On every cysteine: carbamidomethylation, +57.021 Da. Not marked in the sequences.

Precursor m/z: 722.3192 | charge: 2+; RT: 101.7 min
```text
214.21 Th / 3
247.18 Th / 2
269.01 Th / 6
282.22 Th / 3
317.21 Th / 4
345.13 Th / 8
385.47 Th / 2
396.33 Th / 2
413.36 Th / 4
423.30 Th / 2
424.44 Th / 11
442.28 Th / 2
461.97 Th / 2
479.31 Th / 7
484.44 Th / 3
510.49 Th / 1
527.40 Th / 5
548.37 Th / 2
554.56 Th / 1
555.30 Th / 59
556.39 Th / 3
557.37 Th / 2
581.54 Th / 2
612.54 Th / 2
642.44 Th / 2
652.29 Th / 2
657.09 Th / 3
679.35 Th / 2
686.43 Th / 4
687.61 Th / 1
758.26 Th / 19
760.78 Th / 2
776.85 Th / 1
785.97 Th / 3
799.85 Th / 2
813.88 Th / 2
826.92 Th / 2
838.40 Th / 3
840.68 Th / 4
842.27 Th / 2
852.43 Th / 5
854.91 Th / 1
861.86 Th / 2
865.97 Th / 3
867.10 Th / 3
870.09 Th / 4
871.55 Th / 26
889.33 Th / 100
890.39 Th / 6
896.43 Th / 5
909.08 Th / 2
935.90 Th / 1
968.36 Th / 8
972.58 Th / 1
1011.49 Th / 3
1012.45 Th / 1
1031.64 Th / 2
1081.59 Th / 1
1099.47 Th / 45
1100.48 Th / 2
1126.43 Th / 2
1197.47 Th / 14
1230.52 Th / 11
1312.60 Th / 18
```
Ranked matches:
1. AAAMPLPDEDDADL 99%
Modified residues: none | Monoisotopic mass: 1442.6235 Da | Bonds covered: 9 of 13 | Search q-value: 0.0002 | From protein: GTP-binding nuclear protein spi1 (spi1, P28748) | Observed mass: 1442.624 Da | Order not fixed by the main ion series: P7-E9
Peak assignments: 214.21 (b(3)), 317.21 (a(4)), 345.13 (b(4)), 442.28 (b(5)), 527.40 (a(6)), 548.37 (y(5)), 555.30 (b(6)), 556.39 (b(6) iso1), 889.33 (y(8)), 890.39 (y(8) iso1), 896.43 (b(9)), 1011.49 (b(10)), 1012.45 (b(10) iso1), 1099.47 (y(10)), 1100.48 (y(10) iso1), 1126.43 (b(11)), 1197.47 (b(12)), 1230.52 (y(11)), 1312.60 (b(13))

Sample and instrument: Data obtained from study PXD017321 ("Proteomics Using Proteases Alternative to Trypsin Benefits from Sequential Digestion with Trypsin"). Sample organism: Schizosaccharomyces pombe OY26. The sample: strain: oy26; material: whole cell lysate; extract: in-gel digest with GluC. Digestion protease: Glu-C. The spectra come from LTQ Orbitrap Elite, and fragmentation was by CID. Fragment m/z values are accurate only to about 0.5.